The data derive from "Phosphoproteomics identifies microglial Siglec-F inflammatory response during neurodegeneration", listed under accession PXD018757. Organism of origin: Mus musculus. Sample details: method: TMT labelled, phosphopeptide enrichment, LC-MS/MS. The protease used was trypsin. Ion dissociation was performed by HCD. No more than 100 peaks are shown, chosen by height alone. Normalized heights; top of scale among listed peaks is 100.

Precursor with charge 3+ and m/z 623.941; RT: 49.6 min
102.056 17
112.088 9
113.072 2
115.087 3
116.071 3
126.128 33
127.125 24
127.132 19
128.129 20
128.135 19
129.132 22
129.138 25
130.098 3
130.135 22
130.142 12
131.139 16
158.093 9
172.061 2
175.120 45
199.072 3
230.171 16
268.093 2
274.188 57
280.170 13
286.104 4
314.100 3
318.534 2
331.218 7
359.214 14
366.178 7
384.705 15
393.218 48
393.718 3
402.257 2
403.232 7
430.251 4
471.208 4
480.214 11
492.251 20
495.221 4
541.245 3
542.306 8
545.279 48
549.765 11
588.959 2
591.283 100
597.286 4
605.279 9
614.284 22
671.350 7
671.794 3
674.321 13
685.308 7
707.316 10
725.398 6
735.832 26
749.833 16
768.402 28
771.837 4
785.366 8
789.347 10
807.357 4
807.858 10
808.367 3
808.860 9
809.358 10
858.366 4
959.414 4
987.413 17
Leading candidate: [+229.1629]-EADEDS[+79.9663]EPEREVR
Confidence: confident
Calculated mass: 1868.7992 Da
Matched intensity: 84%
Backbone bonds with an ion: 10 of 12
Source protein: Ubiquitin carboxyl-terminal hydrolase 39 (Usp39, Q3TIX9)
Protein's organism: Mus musculus
Ions assigned: 102.06 imm. E; 112.09 imm. R-NH3; 126.13 reporter ion; 127.13 reporter ion; 127.13 reporter ion; 128.13 reporter ion; 128.14 reporter ion; 129.13 reporter ion; 129.14 reporter ion; 130.14 reporter ion; 130.14 reporter ion; 131.14 reporter ion; 158.09 y1-NH3; 175.12 y1; 230.17 cleaved tag; 274.19 y2; 280.17 y4++; 331.22 a1; 359.21 b1; 384.71 y6-NH3++; 393.22 y6++; 393.72 y6++ isotope; 402.26 a2; 403.23 y3; 430.25 b2; 492.25 y8-H3PO4++; 542.31 y4-NH3; 545.28 b3; 549.77 y9-H3PO4++; 591.28 precursor-H3PO4+++; 614.28 y10-H3PO4++; 671.35 y5-NH3; 671.79 y11-H3PO4++; 674.32 b4; 685.31 b10-H3PO4++; 707.32 y12-H3PO4++; 749.83 b11-H3PO4++; 768.40 y6-NH3; 789.35 b5; 858.37 b6-H3PO4; 987.41 b7-H3PO4